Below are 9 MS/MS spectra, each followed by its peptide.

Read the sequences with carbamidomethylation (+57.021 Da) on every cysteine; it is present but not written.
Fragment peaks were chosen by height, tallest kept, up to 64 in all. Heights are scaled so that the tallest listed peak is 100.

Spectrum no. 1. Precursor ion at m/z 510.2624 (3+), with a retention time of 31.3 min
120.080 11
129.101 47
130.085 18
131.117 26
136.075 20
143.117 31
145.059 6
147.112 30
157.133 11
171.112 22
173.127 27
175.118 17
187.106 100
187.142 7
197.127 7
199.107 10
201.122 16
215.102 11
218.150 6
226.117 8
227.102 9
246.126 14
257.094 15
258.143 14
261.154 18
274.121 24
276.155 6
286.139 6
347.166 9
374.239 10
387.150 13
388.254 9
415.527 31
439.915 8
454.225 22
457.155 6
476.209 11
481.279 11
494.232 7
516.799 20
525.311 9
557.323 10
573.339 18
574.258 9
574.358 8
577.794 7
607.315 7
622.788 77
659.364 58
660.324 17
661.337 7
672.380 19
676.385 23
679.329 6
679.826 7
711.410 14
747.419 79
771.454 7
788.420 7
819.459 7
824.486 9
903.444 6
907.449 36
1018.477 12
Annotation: 129.101 is y1-H2O | 147.112 is y1 | 672.380 is y6 | 130.085 is y1-NH3 | 201.122 is y2-NH3 | 120.080 is F immonium | 525.311 is y5 | 388.254 is y4 | 577.794 is y11-H2O²⁺ | 771.454 is y7 | 218.150 is y2
Candidate peptides:
#1 QDIEGNTVFHVAAK: 90%
Looks chimeric with: GLLPEDDKAIEGDR, 3+, precursor 509.93. Ions: 171.112 is b2 | 175.118 is y1 | 347.166 is y3 | 476.209 is y4 | 660.324 is y6 | 788.420 is y7 | 903.444 is y8 | 1018.477 is y9

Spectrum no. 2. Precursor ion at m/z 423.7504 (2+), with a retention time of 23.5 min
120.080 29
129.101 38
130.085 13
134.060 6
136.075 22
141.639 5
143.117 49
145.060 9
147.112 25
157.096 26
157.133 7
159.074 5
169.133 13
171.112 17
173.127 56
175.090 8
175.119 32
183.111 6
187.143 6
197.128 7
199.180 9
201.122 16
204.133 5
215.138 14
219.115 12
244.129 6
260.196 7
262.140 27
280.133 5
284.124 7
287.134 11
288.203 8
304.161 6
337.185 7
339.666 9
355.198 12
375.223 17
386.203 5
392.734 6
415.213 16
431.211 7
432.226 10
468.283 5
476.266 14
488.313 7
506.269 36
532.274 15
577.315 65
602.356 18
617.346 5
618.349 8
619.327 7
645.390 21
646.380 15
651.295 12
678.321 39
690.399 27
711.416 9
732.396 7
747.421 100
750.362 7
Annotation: 747.421 is y7 | 577.315 is y5 | 129.101 is a2 | 690.399 is y6 | 262.140 is y2 | 157.096 is b2 | 147.112 is y1 | 375.223 is y3 | 476.266 is y4 | 130.085 is y1-NH3 | 431.211 is TTID internal | 337.185 is y6-NH3²⁺ | 244.129 is y2-H2O
Candidate peptides:
#1 VGITTIDK: 99%

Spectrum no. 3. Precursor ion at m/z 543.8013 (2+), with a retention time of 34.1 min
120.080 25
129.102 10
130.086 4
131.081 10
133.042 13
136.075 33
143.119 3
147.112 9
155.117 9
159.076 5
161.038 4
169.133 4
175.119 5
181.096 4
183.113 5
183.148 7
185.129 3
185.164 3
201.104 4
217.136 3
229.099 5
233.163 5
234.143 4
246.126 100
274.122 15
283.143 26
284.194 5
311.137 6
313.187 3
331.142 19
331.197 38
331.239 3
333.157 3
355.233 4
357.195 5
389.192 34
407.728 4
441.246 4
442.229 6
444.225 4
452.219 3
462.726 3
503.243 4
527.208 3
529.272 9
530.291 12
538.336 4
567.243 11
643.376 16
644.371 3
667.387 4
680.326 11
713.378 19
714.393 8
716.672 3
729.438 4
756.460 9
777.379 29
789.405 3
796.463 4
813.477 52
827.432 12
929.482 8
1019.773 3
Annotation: 246.126 is a2 | 813.477 is y8 | 331.197 is y3 | 331.142 is b3 | 643.376 is y6 | 274.122 is b2 | 133.042 is a1 | 530.291 is y5 | 129.102 is y1-H2O | 756.460 is y7 | 147.112 is y1 | 442.229 is y4-NH3 | 284.194 is IGL internal | 444.225 is b4 | 355.233 is GLLA internal | 234.143 is y2 | 796.463 is y8-NH3 | 130.086 is y1-NH3 | 441.246 is y4-H2O | 185.129 is LA internal | 313.187 is y3-H2O
Candidate peptides:
#1 CIGLLAQPSK: 99%

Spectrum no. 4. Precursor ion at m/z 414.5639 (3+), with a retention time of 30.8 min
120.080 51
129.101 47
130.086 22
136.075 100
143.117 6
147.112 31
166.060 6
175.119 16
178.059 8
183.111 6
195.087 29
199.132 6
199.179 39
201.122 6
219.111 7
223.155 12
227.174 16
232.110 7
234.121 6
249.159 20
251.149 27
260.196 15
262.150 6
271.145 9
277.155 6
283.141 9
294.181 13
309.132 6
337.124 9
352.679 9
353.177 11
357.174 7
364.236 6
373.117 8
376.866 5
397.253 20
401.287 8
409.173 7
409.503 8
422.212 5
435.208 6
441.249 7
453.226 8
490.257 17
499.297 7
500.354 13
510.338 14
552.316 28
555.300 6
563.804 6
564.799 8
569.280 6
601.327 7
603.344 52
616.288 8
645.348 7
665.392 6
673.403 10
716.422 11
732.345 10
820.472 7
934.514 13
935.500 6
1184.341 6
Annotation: 136.075 is Y immonium | 120.080 is F immonium | 129.101 is y1-H2O | 147.112 is y1 | 130.086 is y1-NH3 | 397.253 is y3 | 260.196 is y2 | 510.338 is y4 | 934.514 is y7 | 673.403 is y5 | 732.345 is b6 | 564.799 is y9²⁺ | 820.472 is y6 | 199.132 is y3²⁺ | 143.117 is a2 | 569.280 is b5 | 309.132 is GHN internal | 376.866 is y9³⁺ | 422.212 is b4
Candidate peptides:
#1 LGHNFYIHLK: 99%

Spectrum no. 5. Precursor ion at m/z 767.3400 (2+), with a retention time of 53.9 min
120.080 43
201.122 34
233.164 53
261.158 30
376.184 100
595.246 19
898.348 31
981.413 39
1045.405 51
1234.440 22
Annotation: 376.184 is b3 | 233.164 is a2 | 1045.405 is y9 | 120.080 is F immonium | 261.158 is b2 | 595.246 is y5
Candidate peptides:
#1 IFDIFMGDM(ox)DASR: 85%

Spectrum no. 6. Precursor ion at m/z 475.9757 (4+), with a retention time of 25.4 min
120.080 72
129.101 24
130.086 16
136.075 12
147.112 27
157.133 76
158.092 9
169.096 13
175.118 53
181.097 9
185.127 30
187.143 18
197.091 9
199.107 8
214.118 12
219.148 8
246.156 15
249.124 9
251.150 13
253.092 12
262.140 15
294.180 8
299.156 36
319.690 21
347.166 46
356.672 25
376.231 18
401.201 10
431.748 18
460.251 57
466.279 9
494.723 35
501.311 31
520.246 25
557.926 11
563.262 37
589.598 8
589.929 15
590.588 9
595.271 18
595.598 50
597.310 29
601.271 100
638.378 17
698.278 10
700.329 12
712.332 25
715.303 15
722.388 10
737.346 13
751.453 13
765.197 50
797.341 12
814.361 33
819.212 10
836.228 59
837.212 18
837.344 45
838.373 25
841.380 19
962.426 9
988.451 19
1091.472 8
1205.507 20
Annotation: 601.271 is y15³⁺ | 120.080 is F immonium | 460.251 is y4 | 175.118 is y1 | 347.166 is y3 | 563.262 is y14³⁺ | 299.156 is y5²⁺ | 494.723 is y8²⁺ | 814.361 is b7 | 597.310 is y5 | 356.672 is y6²⁺ | 712.332 is y6 | 520.246 is y13³⁺ | 841.380 is y7 | 988.451 is y8 | 595.271 is b10²⁺ | 251.150 is HI internal | 214.118 is b2 | 797.341 is b7-NH3 | 253.092 is DH internal | 158.092 is y1-NH3 | 197.091 is b2-NH3
Candidate peptides:
#1 VNEERDAVFEDHIGDR: 99%

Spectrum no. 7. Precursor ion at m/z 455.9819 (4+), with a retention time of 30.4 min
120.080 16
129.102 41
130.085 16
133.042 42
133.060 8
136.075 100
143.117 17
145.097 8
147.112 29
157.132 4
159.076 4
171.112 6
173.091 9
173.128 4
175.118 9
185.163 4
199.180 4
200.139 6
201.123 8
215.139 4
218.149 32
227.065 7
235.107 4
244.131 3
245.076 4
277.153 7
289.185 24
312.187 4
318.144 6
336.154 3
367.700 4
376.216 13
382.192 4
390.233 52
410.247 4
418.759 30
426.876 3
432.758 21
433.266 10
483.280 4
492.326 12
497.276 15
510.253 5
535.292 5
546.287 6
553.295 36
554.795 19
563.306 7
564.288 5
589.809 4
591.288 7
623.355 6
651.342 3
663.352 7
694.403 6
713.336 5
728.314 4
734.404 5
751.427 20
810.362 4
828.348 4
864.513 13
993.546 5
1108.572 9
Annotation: 136.075 is Y immonium | 390.233 is y4 | 133.042 is C(cam) immonium | 129.102 is y1-H2O | 553.295 is y5 | 218.149 is y2 | 147.112 is y1 | 289.185 is y3 | 432.758 is b8²⁺ | 751.427 is b7 | 554.795 is b10²⁺ | 143.117 is GI-CO internal | 130.085 is y1-NH3 | 497.276 is b9²⁺ | 864.513 is b8 | 376.216 is b7²⁺ | 492.326 is b4 | 173.091 is TA internal | 1108.572 is b10 | 145.097 is y3²⁺ | 201.123 is y2-NH3 | 227.065 is ED-H2O internal | 277.153 is y5²⁺ | 318.144 is YTA-H2O internal | 694.403 is b6 | 171.112 is GI internal | 200.139 is y2-H2O | 734.404 is b7-NH3 | 993.546 is b9 | 367.700 is b7-NH3²⁺ | 312.187 is b5²⁺ | 245.076 is ED internal | 382.192 is LHM internal | 828.348 is y7 | 336.154 is YTA internal
Candidate peptides:
#1 KLLHMAGIEDCYTAAK: 99%

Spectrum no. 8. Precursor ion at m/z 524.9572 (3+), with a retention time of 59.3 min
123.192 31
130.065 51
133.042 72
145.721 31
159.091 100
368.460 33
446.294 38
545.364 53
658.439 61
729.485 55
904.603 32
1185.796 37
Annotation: 159.091 is W immonium | 133.042 is C(cam) immonium | 658.439 is y6 | 729.485 is y7 | 545.364 is y5 | 446.294 is y4
Candidate peptides:
#1 VANNVCWALVSLVK: 90%

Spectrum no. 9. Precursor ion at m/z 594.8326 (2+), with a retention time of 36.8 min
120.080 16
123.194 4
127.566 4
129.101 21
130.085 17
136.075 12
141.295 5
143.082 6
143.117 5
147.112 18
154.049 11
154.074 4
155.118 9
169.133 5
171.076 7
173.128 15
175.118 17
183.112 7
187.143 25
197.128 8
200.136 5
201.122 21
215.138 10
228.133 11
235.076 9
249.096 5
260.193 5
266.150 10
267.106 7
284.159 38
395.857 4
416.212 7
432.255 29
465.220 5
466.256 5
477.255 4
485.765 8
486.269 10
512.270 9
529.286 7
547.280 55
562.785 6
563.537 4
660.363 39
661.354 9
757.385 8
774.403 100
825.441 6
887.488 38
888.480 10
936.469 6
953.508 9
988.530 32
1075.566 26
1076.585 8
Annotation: 774.403 is y7 | 547.280 is y5 | 660.363 is y6 | 284.159 is b3-H2O | 887.488 is y8 | 988.530 is y9 | 432.255 is y4 | 1075.566 is y10 | 187.143 is TL-CO internal | 201.122 is b2 | 175.118 is y1 | 173.128 is a2 | 228.133 is LN internal | 215.138 is TL internal | 512.270 is b5-NH3 | 485.765 is y9-H2O²⁺ | 757.385 is y7-NH3 | 197.128 is TL-H2O internal | 529.286 is y10-H2O²⁺ | 183.112 is b2-H2O | 416.212 is STLN internal
Candidate peptides:
#1 LSTLNIDSAVR: 99%

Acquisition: Species of origin: Caenorhabditis elegans. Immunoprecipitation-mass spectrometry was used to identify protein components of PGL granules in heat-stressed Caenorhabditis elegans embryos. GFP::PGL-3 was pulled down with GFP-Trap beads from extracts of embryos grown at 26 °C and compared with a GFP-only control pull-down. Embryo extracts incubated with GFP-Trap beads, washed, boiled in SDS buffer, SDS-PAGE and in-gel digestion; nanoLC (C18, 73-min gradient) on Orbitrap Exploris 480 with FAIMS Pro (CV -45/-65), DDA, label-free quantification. Cleaved with trypsin. Instrument: Orbitrap Exploris 480; fragmentation: HCD.